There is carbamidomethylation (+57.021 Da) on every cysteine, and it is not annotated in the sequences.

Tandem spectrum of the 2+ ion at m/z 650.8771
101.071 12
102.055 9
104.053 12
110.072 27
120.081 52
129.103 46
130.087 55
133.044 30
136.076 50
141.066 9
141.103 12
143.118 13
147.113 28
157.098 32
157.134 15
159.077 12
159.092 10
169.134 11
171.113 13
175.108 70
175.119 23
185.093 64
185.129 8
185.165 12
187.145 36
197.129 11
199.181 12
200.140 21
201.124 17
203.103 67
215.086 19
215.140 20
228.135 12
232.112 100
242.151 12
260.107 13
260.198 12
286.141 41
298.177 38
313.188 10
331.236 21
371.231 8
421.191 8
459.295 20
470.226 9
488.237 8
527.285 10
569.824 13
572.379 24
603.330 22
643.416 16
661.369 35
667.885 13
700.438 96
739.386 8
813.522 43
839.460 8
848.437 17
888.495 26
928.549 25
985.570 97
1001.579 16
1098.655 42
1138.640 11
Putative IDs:
* TTLGDLGALQALK, probability 99%
Chemical formula: C57H101N15O19
Calculated monoisotopic mass: 1299.7398 Da
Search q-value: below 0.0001
Labelled peaks: 101.071 imm Q, 129.103 y1-H2O, 130.087 y1-NH3, 143.118 LG-CO internal, 147.113 y1, 157.134 AL-CO internal, 171.113 LG internal, 175.108 a2, 185.093 b2-H2O, 185.129 AL internal, 187.145 TL-CO internal, 197.129 TL-H2O internal, 203.103 b2, 215.140 TL internal, 242.151 LQ internal, 260.198 y2, 286.141 LGD internal, 298.177 b3-H2O, 313.188 ALQ internal, 331.236 y3, 459.295 y4, 470.226 b5-H2O, 488.237 b5, 572.379 y5, 643.416 y6, 700.438 y7, 813.522 y8, 928.549 y9, 985.570 y10, 1098.655 y11

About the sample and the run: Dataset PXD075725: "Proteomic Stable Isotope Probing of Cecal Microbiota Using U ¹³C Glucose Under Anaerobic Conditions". Conditions of this sample: organism: mouse cecal microbiota; treatment: 100% U-13C glucose labelling; medium: deoxygenated M9 medium with 0.3 g/L sodium thioglycolate; setting: anaerobic incubation. Proteolysis: trypsin. Spectra were acquired by HCD fragmentation; the instrument was Orbitrap Fusion Lumos.